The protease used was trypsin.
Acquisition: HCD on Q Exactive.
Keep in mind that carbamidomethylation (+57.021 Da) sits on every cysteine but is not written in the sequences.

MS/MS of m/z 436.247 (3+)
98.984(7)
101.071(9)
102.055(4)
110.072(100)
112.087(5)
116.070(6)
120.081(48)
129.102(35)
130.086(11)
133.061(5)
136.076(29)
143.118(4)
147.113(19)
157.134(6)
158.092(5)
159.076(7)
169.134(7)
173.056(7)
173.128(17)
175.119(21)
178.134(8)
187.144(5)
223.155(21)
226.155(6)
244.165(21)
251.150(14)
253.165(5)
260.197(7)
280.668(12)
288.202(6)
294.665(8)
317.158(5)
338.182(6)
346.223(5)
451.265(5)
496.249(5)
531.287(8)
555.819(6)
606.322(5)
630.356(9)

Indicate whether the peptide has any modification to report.
No, none to report.

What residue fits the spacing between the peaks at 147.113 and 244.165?
The difference is 97.052, which corresponds to proline (P), residue mass 97.053.

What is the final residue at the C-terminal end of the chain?
It is lysine (K).

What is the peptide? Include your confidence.
HIISHLFSQPK
Match probability: 99%

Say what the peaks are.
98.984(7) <?>
101.071(9) <immonium Q>
102.055(4) <?>
110.072(100) <immonium H>
112.087(5) <?>
116.070(6) <?>
120.081(48) <immonium F>
129.102(35) <y1-H2O>
130.086(11) <y1-NH3>
133.061(5) <?>
136.076(29) <?>
143.118(4) <?>
147.113(19) <y1>
157.134(6) <?>
158.092(5) <?>
159.076(7) <?>
169.134(7) <?>
173.056(7) <?>
173.128(17) <?>
175.119(21) <?>
178.134(8) <?>
187.144(5) <?>
223.155(21) <a2>
226.155(6) <y2-H2O>
244.165(21) <y2>
251.150(14) <b2>
253.165(5) <?>
260.197(7) <?>
280.668(12) <?>
288.202(6) <?>
294.665(8) <b5 2+>
317.158(5) <?>
338.182(6) <ISH internal>
346.223(5) <b3-H2O>
451.265(5) <b4>
496.249(5) <?>
531.287(8) <?>
555.819(6) <?>
606.322(5) <y5>
630.356(9) <?>